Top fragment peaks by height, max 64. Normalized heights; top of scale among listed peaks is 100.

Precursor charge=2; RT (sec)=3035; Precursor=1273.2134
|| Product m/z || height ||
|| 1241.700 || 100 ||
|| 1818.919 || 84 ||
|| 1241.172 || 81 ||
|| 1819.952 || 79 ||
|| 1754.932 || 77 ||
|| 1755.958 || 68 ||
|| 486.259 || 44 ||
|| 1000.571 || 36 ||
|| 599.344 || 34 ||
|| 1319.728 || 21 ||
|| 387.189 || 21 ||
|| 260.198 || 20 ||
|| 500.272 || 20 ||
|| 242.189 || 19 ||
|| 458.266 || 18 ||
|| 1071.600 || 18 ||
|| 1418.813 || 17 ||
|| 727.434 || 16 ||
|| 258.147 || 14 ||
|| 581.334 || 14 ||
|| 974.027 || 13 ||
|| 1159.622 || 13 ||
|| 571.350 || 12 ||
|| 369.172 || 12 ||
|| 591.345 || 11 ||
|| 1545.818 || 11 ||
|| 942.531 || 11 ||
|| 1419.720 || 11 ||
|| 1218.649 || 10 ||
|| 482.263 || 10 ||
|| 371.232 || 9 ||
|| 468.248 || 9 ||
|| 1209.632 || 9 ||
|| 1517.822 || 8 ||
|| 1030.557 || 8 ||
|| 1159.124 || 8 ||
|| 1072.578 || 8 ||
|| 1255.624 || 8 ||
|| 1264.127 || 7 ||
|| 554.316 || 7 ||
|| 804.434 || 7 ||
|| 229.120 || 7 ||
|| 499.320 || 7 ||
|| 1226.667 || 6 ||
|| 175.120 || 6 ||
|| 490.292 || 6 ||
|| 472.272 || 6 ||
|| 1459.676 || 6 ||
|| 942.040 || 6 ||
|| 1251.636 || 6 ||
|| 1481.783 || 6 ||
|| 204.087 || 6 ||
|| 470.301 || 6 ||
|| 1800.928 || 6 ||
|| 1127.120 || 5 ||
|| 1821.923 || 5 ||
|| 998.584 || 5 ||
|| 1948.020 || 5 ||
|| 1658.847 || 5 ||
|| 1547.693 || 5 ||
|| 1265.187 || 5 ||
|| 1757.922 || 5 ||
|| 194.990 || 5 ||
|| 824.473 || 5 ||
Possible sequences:
1) VETGVLKPGM(+15.99)VVTFAPVNVTTEVK(+14.02) - likely
Observed mass: 2544.412 Da
Annotated peaks: 229.120 -> b2+; 242.189 -> y2-H2O+; 258.147 -> TGV internal; 260.198 -> y2+; 369.172 -> b4-H2O+; 371.232 -> y3-H2O+; 387.189 -> b4+; 468.248 -> b5-H2O+; 472.272 -> y4-H2O+; 486.259 -> b5+; 490.292 -> y4+; 581.334 -> b6-H2O+; 591.345 -> y5+; 599.344 -> b6+; 727.434 -> b7+; 804.434 -> y7+; 824.473 -> b8+; 942.040 -> y18-CH4SO++; 974.027 -> y18++; 998.584 -> y19-CH4SO++; 1000.571 -> y9+; 1030.557 -> y19++; 1071.600 -> y10+; 1159.124 -> y22++; 1159.622 -> y22++ isotope; 1209.632 -> b12-NH3+; 1218.649 -> y11+; 1226.667 -> b12+; 1319.728 -> y12+; 1418.813 -> y13+; 1545.818 -> b15+; 1800.928 -> y17-H2O+

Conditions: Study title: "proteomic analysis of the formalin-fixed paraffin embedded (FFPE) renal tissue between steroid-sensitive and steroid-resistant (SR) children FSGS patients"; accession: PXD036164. Source species: Homo sapiens. Sample details: material: kidney biopsy, formalin-fixed paraffin-embedded; clinical group: focal segmental glomerulosclerosis (children). The peptides come from proteins digested with trypsin. Acquisition details: instrument Q Exactive HF, fragmentation HCD.